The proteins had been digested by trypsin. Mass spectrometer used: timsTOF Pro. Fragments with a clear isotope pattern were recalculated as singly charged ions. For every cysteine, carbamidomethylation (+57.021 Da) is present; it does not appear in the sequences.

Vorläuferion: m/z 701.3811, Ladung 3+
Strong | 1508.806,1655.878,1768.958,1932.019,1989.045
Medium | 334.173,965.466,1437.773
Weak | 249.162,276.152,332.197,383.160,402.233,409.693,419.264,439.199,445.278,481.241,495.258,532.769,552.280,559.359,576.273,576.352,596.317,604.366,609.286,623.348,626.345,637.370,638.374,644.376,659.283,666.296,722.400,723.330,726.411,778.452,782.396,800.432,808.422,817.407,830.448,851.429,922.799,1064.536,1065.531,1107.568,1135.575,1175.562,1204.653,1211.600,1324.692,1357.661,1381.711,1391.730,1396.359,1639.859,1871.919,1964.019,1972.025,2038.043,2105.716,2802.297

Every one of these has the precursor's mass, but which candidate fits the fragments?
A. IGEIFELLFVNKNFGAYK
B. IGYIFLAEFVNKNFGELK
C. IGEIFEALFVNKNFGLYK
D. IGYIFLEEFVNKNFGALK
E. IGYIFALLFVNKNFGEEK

E = IGYIFALLFVNKNFGEEK.

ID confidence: almost certain, 99%
Fragment assignments: 276.152 [y2] | 332.197 [int(IFA)] | 334.173 [b3] | 445.278 [int(IFAL)] | 481.241 [int(GYIF)] | 495.258 [int(YIFA)] | 532.769 [y9 2+] | 609.286 [y5] | 723.330 [y6] | 778.452 [b7] | 851.429 [y7] | 965.466 [y8] | 1064.536 [y9] | 1065.531 [y9 iso1] | 1211.600 [y10] | 1324.692 [y11] | 1437.773 [y12] | 1508.806 [y13] | 1655.878 [y14] | 1768.958 [y15] | 1932.019 [y16] | 1972.025 [y17-NH3] | 1989.045 [y17]